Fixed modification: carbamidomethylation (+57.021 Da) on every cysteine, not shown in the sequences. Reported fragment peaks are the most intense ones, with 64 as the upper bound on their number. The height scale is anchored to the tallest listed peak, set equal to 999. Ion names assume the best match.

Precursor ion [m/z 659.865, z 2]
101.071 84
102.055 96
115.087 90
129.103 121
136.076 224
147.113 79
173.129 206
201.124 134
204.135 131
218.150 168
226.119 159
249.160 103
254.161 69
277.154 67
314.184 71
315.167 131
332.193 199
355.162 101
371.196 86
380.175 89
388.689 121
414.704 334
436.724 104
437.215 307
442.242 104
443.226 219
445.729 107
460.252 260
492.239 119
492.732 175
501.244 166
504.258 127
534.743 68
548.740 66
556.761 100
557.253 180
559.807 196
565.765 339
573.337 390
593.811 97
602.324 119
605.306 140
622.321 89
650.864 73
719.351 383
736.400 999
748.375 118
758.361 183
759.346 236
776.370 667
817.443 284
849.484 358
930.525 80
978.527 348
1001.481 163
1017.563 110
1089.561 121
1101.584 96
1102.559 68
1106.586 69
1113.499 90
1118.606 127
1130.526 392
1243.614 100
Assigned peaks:
y1 +K: 147.113
y2 +A: 218.150
y8: 817.443
y9 +I: 930.525
y10 +S: 1017.563
y11 +T: 1118.606
y11++: 559.807
b2 +SL: 201.124
b11: 1101.584
y1-H2O: 129.103
y3-H2O: 315.167
b4-H2O: 371.196
a2: 173.129
parent-H2O++: 650.864
imm E: 102.055
Putative peptide: SLTSIGEKLGDAK (confidence 99%)
Molecular formula: C56H99N15O21
Calculated mass: 1317.7140 Da
Explained intensity: 17%
Cleavages seen: 6 of 12
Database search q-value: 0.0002
Measured neutral mass: 1317.715 Da
Residues whose order the peaks leave open: S1-L2, G6-D11
Likely also present: RPSYTNGPQEIYIQQGK (3+, m/z 660.34): y2 204.135, b2 254.161, y3 332.193, y4 460.252, b4 504.258, y5 573.337, b5 605.306, b6 719.351, y6 736.400, b7 776.370, y7 849.484, y8 978.527, b9 1001.481, y9 1106.586, b10 1130.526, b11 1243.614

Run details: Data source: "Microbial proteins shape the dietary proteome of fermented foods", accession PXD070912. Experimental condition: material: tempeh; extract: SDS lysate, S-Trap tryptic peptides. Protein cleavage by trypsin. MS/MS on Orbitrap Exploris 480, fragmentation by HCD.